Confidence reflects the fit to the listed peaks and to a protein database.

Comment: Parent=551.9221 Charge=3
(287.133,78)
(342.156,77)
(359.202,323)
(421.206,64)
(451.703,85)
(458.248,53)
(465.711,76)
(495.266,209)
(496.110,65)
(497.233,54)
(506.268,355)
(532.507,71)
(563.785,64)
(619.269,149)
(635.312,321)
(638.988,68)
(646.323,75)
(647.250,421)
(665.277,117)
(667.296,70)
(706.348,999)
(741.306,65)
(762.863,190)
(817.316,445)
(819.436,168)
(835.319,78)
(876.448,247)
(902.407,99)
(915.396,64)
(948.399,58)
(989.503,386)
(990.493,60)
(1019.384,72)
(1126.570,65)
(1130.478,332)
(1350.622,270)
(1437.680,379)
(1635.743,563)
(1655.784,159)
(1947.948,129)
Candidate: ESSSHHP[+15.9949]GIAEFPSR
Match confidence: high
Formula: C70H104N22O25
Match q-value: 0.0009
Protein match: Fibrinogen alpha chain (FGA, P02671)
Protein's organism: Homo sapiens
Observed mass: 1652.744 Da
Peak assignments:
* 359.202 = y3 +PSR
* 506.268 = y4 +F
* 635.312 = y5 +E
* 706.348 = y6 +A
* 819.436 = y7 +I
* 876.448 = y8 +G
* 989.503 = y9 +P[+15.9949]
* 495.266 = y9++
* 1126.570 = y10 +H
* 563.785 = y10++
* 1437.680 = y13 +SSH
* 762.863 = y14++ +S
* 665.277 = b6
* 835.319 = b8 +P[+15.9949]G
* 948.399 = b9 +I
* 647.250 = b6-H2O
* 817.316 = b8-H2O
* 465.711 = b9-H2O++
* 1130.478 = b11-H2O

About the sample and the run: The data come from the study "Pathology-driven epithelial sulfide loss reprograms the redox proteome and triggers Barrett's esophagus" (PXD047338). The biological source of the sample is Homo sapiens. Sample conditions: material: esophageal biopsy. For digestion, trypsin was used. Spectra from timsTOF Pro 2.